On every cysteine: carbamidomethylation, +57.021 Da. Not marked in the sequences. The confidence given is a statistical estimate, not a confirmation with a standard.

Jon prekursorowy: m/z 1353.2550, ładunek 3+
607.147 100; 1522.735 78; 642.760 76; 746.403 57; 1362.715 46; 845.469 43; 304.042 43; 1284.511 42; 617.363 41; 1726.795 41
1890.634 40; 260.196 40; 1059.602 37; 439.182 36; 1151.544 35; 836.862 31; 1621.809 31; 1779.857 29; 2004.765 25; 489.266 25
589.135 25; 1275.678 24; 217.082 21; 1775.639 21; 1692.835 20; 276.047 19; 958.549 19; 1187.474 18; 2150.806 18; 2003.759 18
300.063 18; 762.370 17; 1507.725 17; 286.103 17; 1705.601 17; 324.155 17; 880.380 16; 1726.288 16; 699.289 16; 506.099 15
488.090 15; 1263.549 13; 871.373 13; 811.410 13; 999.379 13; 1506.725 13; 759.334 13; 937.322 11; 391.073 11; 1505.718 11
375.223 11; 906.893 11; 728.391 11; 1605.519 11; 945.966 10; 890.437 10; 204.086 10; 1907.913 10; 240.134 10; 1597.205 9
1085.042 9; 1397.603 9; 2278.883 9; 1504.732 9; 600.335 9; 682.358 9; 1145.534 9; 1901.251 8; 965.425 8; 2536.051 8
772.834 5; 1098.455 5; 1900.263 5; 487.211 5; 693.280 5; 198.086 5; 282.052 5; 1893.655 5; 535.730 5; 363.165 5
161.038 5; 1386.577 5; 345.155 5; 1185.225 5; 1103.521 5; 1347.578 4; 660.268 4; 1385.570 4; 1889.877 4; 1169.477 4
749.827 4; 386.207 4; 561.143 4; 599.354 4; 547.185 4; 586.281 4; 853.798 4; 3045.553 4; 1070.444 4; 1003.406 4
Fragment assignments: -
Proposed sequence: no confident match
Precursor neutral mass: 4056.743 Da

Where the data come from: The sample originates from Salmo salar. Digest: trypsin. Instrument for these spectra: Q Exactive.